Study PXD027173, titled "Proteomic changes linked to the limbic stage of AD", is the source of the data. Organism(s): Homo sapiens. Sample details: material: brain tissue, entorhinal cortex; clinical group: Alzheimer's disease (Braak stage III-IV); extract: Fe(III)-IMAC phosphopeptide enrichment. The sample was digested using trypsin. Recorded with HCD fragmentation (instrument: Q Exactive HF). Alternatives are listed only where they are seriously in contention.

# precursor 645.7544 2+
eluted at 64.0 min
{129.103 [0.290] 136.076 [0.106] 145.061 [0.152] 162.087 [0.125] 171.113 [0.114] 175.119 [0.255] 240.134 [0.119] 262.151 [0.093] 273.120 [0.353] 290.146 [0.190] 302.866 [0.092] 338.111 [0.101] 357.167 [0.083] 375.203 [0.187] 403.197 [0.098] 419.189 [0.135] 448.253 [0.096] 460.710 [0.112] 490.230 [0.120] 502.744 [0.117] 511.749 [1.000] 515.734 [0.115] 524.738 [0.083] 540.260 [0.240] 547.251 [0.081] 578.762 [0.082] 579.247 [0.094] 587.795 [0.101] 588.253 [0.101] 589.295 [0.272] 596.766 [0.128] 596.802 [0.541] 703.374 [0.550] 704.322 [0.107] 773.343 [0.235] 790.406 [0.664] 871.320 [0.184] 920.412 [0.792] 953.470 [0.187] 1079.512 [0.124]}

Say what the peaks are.
145.061  b2
175.119  y1
273.120  b3
290.146  y2
419.189  y3
460.710  y8-H3PO4++
524.738  y9-H3PO4++
589.295  y5
596.766  prec-H3PO4++
704.322  y6
773.343  y7-H3PO4
871.320  y7
920.412  y8-H3PO4

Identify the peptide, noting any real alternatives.
* SGQFS[+79.9663]DGLEDR: almost certain

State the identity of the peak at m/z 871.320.
m/z 871.320: y7, the last 7 residues (SDGLEDR), charge 1+.